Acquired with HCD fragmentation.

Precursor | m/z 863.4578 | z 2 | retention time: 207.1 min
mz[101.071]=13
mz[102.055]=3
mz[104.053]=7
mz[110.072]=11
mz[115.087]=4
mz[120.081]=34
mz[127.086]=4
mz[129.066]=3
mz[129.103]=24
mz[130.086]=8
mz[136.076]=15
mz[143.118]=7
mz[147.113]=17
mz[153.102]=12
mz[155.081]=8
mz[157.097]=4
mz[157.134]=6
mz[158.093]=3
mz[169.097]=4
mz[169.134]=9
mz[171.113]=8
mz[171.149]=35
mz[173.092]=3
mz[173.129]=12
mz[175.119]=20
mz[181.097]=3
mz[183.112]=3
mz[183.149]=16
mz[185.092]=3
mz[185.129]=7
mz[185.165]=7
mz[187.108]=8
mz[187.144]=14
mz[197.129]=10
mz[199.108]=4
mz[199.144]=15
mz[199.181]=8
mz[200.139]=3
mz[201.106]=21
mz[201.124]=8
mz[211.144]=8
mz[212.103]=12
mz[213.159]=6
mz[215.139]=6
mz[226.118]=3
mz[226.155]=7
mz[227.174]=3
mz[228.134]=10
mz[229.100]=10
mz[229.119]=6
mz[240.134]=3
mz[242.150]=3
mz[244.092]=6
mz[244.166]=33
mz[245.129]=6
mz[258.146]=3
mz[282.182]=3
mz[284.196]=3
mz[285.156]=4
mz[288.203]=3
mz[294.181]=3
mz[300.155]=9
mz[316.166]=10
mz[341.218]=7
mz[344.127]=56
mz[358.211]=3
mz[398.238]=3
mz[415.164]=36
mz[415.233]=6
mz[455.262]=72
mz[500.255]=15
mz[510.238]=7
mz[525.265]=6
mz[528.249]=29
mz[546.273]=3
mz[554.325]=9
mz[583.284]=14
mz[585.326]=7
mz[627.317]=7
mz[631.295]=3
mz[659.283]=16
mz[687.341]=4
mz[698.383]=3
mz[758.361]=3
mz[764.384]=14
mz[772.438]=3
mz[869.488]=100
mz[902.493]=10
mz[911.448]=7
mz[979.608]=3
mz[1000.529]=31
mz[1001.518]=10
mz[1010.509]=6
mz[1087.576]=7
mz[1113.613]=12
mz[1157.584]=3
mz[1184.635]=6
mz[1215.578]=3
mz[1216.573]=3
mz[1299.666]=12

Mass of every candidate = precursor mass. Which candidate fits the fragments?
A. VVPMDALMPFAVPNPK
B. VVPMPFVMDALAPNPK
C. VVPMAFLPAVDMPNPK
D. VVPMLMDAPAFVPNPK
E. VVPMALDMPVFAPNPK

A = VVPMDALMPFAVPNPK. Matched b and y fragment ions: 13 for A, 7 for B, 7 for C, 10 for D and 10 for E.

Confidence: 99%
Peak assignments: imm. M 104.053, imm. F 120.081, y1-H2O 129.103, y1-NH3 130.086, y1 147.113, a2 171.149, b2 199.144, y2-H2O 226.155, y2 244.166, int DAL 300.155, int PFA 316.166, int PMD 344.127, y3 358.211, int PMDA 415.164, int PFAV 415.233, y4 455.262, int PMDAL 528.249, y5 554.325, y14++ 764.384, y7 772.438, y8 869.488, y9 1000.529, y10 1113.613, y11 1184.635, y12 1299.666